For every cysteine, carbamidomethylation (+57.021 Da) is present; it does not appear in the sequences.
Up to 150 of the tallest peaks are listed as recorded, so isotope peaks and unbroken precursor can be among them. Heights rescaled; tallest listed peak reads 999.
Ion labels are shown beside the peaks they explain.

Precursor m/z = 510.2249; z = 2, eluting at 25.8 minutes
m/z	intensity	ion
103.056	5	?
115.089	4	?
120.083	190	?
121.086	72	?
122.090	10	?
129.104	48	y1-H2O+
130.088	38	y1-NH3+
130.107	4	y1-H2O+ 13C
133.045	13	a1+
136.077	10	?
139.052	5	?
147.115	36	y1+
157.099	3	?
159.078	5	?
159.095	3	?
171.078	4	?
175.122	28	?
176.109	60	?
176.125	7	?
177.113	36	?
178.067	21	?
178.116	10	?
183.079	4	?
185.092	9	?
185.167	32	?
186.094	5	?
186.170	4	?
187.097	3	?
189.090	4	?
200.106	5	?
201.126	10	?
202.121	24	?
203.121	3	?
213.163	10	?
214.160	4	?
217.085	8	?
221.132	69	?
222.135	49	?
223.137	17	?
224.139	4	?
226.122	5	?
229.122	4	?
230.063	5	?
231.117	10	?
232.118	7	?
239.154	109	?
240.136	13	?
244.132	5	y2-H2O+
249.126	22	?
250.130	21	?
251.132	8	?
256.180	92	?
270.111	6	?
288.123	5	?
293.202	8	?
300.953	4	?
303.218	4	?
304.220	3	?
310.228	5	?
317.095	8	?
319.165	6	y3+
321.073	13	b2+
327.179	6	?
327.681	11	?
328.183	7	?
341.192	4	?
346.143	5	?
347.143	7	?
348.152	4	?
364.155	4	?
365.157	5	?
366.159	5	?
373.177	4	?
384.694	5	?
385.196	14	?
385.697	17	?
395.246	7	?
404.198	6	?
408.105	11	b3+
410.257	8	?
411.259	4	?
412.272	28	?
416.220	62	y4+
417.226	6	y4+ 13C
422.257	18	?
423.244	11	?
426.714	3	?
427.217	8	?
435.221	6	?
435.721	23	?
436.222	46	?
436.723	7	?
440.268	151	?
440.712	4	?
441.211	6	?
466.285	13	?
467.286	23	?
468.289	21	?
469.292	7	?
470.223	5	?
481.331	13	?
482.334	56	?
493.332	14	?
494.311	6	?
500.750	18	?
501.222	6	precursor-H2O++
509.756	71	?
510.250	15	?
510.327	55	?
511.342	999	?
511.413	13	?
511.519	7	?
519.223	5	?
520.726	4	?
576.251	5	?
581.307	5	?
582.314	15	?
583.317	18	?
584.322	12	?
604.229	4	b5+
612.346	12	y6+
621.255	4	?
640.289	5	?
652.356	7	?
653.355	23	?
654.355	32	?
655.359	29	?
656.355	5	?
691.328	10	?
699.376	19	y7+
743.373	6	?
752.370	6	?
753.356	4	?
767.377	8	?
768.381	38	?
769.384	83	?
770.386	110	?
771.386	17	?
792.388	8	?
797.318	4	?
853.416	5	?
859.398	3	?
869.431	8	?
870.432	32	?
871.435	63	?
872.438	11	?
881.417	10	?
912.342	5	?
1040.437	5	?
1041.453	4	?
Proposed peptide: CCSPVPGDK
Confidence in the match: probable
Formula: C40H66N12O15S2 | Mass error: +13.8 ppm | Matched intensity: 8% | Backbone bonds with an ion: 5 of 8 | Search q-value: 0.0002 | Stretches of unproven order: P4-V5, G7-D8

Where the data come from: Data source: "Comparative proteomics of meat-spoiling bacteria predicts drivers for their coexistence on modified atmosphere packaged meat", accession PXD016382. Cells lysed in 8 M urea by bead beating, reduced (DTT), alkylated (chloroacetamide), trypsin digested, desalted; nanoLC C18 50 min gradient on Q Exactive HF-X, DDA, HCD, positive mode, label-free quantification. Conditions of this sample: material: bacterial cells; medium: meat simulation medium; time: exponential growth phase. The digest was prepared with trypsin. Tandem mass spectra were obtained on Q Exactive HF-X by means of HCD fragmentation.